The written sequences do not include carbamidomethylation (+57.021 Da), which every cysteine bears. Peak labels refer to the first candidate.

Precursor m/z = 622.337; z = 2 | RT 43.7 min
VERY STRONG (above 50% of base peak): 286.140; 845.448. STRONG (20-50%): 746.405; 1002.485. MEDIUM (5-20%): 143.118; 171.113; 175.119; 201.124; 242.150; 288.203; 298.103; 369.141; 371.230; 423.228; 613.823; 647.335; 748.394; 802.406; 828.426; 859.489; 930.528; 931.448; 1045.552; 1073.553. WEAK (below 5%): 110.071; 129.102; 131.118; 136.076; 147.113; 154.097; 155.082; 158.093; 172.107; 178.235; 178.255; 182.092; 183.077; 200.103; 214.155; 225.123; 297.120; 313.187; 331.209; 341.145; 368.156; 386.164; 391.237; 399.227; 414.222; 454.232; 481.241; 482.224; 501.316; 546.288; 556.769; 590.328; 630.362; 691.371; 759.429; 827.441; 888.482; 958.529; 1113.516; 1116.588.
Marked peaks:
ion	m/z
y8	845.448
b3	286.140
parent-NH3++	613.823
b2	171.113
a2	143.118
y8++	423.228
internal QL	242.150
y7	748.394
y1	175.119
y10	1073.553
a4	371.230
y2	288.203
y8-H2O++	414.222
internal PG	155.082
y8-H2O	827.441
y5	590.328
y6	691.371
y9	958.529
y1-NH3	158.093
b4	399.227
internal QL-CO	214.155
Potential peptides:
1. AVDIPGTSSQLR (prob. 99%)
Chemical formula: C52H90N16O19 | Protein match: BREX system P-loop protein BrxC (Moth_2242, Q2RGB0) | Species: Moorella thermoacetica | Measured neutral mass: 1242.659 Da | Residues whose order the peaks leave open: A1-V2, S8-Q10
Probably mixed in: QADAIVTEEIR [z=2] - b2 200.103, b4 386.164, y4 546.288, y5 647.335, y6 746.405, y7 859.489, y8 930.528, y9 1045.552, y10 1116.588

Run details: This sample is of Moorella thermoacetica ATCC 39073 origin. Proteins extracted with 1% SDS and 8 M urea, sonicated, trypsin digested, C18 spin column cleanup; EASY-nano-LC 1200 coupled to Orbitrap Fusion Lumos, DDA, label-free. Sample details: strain: ATCC 39073. Protease: trypsin. The instrument was Orbitrap Fusion Lumos, and the fragmentation method was HCD.